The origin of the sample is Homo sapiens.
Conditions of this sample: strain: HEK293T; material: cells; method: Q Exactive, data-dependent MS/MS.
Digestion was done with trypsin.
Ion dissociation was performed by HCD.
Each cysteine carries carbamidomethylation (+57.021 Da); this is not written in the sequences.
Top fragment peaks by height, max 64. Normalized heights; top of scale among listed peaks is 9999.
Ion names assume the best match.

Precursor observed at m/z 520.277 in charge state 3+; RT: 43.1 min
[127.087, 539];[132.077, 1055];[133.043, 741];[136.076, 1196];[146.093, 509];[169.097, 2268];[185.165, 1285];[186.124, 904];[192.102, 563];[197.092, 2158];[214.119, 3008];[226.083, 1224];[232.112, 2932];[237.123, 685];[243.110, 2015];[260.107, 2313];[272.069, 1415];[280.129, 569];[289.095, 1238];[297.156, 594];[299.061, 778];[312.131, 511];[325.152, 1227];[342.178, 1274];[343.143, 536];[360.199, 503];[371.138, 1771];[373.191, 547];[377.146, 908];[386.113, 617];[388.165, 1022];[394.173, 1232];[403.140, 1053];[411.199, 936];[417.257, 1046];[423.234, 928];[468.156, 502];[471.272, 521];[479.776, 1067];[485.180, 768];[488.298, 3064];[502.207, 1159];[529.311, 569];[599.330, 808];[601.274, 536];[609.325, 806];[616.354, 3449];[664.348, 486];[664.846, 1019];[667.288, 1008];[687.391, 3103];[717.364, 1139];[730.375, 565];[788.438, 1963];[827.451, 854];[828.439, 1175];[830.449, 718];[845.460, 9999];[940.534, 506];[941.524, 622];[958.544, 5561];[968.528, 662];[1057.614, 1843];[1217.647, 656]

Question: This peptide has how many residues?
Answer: 14 residues.

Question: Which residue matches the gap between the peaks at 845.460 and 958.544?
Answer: The gap equals 113.084 and corresponds to leucine or isoleucine (L/I), which has a residue mass of 113.084.

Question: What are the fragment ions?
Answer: y8 845.460; y9 958.544; y5 616.354; y6 687.391; y4 488.298; b2 214.119; internal CV-CO 232.112; internal CV 260.107; b2-NH3 197.092; internal NQ 243.110; y7 788.438; y10 1057.614; b3 342.178; internal QC 289.095; b3-NH3 325.152; y8-NH3 828.439; b4 502.207; y9^2 479.776; internal NQC 403.140; y3 417.257; internal QCV 388.165; y12-NH3^2 664.846; y8^2 423.234; a2 186.124; y8-H2O 827.451; y5-NH3 599.330; y11^2 609.325; b4-NH3 485.180; Imm-C(cam) 133.043; y11 1217.647; y9-NH3 941.524; y10^2 529.311; y13^2 730.375; internal CVI 373.191; b5 601.274; y4-NH3 471.272; y9-H2O 940.534; y12-H2O^2 664.348

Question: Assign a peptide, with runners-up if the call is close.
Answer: VNQCVIGTAQANRK 0.99